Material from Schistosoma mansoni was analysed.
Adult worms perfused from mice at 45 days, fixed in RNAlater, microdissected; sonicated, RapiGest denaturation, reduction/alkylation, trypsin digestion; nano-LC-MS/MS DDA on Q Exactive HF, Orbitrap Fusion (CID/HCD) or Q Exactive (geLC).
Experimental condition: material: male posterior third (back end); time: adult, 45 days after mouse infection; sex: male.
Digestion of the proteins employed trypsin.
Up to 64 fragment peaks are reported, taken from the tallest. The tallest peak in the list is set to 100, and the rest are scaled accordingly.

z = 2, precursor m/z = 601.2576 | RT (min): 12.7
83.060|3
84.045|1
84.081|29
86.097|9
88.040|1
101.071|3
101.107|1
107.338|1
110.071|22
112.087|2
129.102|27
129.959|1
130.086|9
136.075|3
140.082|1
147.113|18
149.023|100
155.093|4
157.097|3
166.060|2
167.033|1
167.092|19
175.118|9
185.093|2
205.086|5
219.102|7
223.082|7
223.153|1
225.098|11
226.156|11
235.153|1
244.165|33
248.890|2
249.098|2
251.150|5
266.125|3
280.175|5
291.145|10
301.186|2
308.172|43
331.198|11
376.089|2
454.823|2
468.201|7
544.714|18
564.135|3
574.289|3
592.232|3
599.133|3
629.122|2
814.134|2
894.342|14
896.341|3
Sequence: LH[Carbamidomethyl]C[Carbamidomethyl]C[Carbamidomethyl]GADSPK (prob. 80%) / [Carbamidomethyl]-LHC[Carbamidomethyl]C[Carbamidomethyl]GADSPK (prob. 10%)
These differ only in where the modification sits.
Neutral mass: 1200.501 Da
Matched peaks (first sequence):
83.060|3 (n/a)
84.045|1 (n/a)
84.081|29 (imm. K-NH3)
86.097|9 (imm. L/I)
88.040|1 (imm. D)
101.071|3 (n/a)
101.107|1 (imm. K)
107.338|1 (n/a)
110.071|22 (imm. H)
112.087|2 (n/a)
129.102|27 (y1-H2O)
129.959|1 (n/a)
130.086|9 (y1-NH3)
136.075|3 (n/a)
140.082|1 (n/a)
147.113|18 (y1)
149.023|100 (n/a)
155.093|4 (n/a)
157.097|3 (n/a)
166.060|2 (n/a)
167.033|1 (n/a)
167.092|19 (n/a)
175.118|9 (n/a)
185.093|2 (n/a)
205.086|5 (n/a)
219.102|7 (n/a)
223.082|7 (n/a)
223.153|1 (n/a)
225.098|11 (n/a)
226.156|11 (y2-H2O)
235.153|1 (n/a)
244.165|33 (y2)
248.890|2 (n/a)
249.098|2 (n/a)
251.150|5 (n/a)
266.125|3 (n/a)
280.175|5 (a2)
291.145|10 (n/a)
301.186|2 (n/a)
308.172|43 (b2)
331.198|11 (y3)
376.089|2 (n/a)
454.823|2 (n/a)
468.201|7 (b3)
544.714|18 (y9^2)
564.135|3 (n/a)
574.289|3 (n/a)
592.232|3 (n/a)
599.133|3 (n/a)
629.122|2 (n/a)
814.134|2 (n/a)
894.342|14 (y8)
896.341|3 (n/a)